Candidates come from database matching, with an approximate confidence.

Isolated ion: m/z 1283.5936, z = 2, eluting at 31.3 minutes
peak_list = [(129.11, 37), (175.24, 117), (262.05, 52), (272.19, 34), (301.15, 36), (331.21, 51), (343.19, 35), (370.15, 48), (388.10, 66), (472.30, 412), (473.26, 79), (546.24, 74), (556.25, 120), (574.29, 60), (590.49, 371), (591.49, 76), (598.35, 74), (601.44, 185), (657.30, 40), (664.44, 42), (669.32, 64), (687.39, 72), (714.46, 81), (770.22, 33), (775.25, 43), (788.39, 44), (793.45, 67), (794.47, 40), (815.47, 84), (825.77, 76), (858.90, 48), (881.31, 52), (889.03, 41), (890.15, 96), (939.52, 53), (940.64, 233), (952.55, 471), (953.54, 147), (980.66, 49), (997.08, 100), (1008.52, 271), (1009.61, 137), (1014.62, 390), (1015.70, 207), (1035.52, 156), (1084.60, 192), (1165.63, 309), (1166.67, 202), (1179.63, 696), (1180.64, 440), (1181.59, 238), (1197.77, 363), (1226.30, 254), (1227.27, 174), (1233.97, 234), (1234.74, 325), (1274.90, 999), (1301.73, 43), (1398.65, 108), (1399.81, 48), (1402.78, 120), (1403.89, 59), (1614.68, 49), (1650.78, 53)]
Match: GDQSWITKHDDSEDHTIEPLSR
P(correct): 99%
Calculated mass: 2565.1732 Da | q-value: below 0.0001 | Protein's organism: Mus musculus
Labelled peaks: 175.24: y1; 262.05: y2; 301.15: b3; 370.15: b4-H2O; 388.10: b4; 472.30: y4; 473.26: y4 13C; 546.24: a5; 556.25: b5-H2O; 574.29: b5; 601.44: y5; 669.32: b6-H2O; 687.39: b6; 714.46: y6; 770.22: b7-H2O; 788.39: b7; 815.47: y7; 890.15: y15++; 940.64: y16++; 952.55: y8; 953.54: y8 13C; 997.08: y17++; 1035.52: b9-H2O; 1179.63: y10-NH3; 1180.64: y10-NH3 13C; 1197.77: y20++; 1274.90: precursor-H2O++; 1398.65: y12; 1399.81: y12 13C; 1614.68: b14; 1650.78: y14

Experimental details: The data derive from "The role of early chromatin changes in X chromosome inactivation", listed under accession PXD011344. Sample: Mus musculus. The study examines the order of chromatin and transcription changes during X chromosome loss of activity, induced by doxycycline-driven Xist expression in female mouse embryonic stem cells. To find HDAC3 interaction partners, anti-FLAG immunoprecipitations from endogenously 3xFLAG-tagged HDAC3 cells were compared with untagged parental cells by label-free mass spectrometry, in five replicates each. The sample: strain: TX1072 female embryonic stem cell line or derived clone; material: embryonic stem cell nuclear extract; extract: anti-FLAG immunoprecipitation, on-bead digest. Protease used: trypsin. Data were collected with HCD fragmentation on Orbitrap Fusion. Fragment m/z values are accurate only to about 0.5.